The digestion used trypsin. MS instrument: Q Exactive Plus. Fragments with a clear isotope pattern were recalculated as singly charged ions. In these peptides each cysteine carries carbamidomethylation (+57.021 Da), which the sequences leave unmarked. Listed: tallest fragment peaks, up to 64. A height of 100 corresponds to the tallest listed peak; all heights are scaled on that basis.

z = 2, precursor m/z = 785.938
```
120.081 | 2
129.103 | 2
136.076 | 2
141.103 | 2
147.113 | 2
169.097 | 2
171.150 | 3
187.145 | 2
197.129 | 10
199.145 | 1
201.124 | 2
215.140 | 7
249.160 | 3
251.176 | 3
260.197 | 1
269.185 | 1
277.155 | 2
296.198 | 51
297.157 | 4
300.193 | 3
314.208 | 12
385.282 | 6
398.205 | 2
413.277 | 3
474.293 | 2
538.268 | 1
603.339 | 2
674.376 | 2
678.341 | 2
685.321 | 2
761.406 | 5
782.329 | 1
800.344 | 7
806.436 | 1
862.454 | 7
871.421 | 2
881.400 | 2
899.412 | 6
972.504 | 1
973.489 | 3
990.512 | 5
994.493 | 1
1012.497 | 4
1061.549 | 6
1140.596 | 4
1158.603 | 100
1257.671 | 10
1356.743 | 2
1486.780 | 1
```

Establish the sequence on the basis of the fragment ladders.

The precursor ion at m/z 785.938 carries charge 2+, so its neutral mass is 1569.861 Da.

y series, C-terminal end first, starting from the mass of water plus a proton (19.018):
y1 147.113: +128.095 = K
y2 260.197: +113.084 = L/I
y4 474.293: +214.096 = maybe D + V; order not shown
y5 603.339: +129.046 = E
y6 674.376: +71.037 = A
y7 761.406: +87.030 = S
y8 862.454: +101.048 = T
y9 990.512: +128.058 = Q
y10 1061.549: +71.037 = A
y11 1158.603: +97.054 = P
y12 1257.671: +99.068 = V
y13 1356.743: +99.072 = V
Beyond the last y ion, up to the whole peptide (MH+): 214.13 = maybe L/I + T; order not shown

From the N-terminus, the b series, with one proton (1.007) as its origin:
b2 215.140: +214.133 = maybe L/I + T; order not shown
b3 314.208: +99.068 = V
b4 413.277: +99.069 = V

That gives [214.133 Da]VVPAQTSAE[214.096 Da]LK; these steps do not settle the rest. Read L as L or I.

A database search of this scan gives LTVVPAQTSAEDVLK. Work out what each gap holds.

214.133 Da is LT, whose residues add up to 214.132.
214.096 Da is DV, whose residues add up to 214.095.
The whole peptide comes to 1569.861 Da, against 1569.861 measured.

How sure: 99%
Fragment annotation: y_1 +K 147.113, y_2 +L 260.197, y_4 +DV 474.293, y_5 +E 603.339, y_6 +A 674.376, y_7 +S 761.406, y_8 +T 862.454, y_9 +Q 990.512, y_10 +A 1061.549, y_11 +P 1158.603, y_12 +V 1257.671, y_13 +V 1356.743, b_2 +LT 215.140, b_3 +V 314.208, b_4 +V 413.277, y_1-H2O 129.103, y_9-H2O 972.504, y_9-NH3 973.489, y_11-H2O 1140.596, b_2-H2O 197.129, b_3-H2O 296.198, a_2 187.145, a_4 385.282, PA-CO internal 141.103, PA internal 169.097, VV-CO internal 171.150, VV internal 199.145, TV internal 201.124, PAQ internal 297.157, TVV internal 300.193, PAQT internal 398.205